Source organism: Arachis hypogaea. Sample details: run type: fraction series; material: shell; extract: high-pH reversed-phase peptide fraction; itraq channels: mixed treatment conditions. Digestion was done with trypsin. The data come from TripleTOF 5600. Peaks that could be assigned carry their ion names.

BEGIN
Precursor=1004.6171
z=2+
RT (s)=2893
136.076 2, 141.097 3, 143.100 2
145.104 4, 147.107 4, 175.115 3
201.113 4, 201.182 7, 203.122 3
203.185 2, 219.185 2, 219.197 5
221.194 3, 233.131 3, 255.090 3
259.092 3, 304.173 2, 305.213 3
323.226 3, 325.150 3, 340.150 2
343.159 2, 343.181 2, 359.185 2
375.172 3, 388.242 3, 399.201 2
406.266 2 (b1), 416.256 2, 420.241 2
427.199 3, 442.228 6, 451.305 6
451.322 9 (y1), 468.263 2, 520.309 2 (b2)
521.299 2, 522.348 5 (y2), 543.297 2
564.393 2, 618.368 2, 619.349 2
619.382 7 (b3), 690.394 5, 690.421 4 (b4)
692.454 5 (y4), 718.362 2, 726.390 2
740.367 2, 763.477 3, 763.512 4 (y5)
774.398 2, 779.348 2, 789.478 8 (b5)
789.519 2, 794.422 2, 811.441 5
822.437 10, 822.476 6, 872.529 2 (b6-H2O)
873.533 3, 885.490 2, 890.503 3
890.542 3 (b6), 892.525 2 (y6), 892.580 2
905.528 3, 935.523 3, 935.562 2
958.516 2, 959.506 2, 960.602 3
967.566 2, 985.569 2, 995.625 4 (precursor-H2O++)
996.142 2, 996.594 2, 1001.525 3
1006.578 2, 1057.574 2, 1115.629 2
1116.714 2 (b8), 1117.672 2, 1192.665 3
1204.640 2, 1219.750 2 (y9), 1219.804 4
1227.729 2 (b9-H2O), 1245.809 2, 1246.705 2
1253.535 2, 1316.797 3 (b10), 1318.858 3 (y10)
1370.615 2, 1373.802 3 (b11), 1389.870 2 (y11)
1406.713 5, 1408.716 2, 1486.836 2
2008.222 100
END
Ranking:
* (+304.21)-TNVAVTLLEAGLAK(+304.21) - 99%
Calculated mass: 2007.2189 Da
Precursor mass error: +0.3 ppm
Explained intensity: 19%
Order not shown by the fragments: none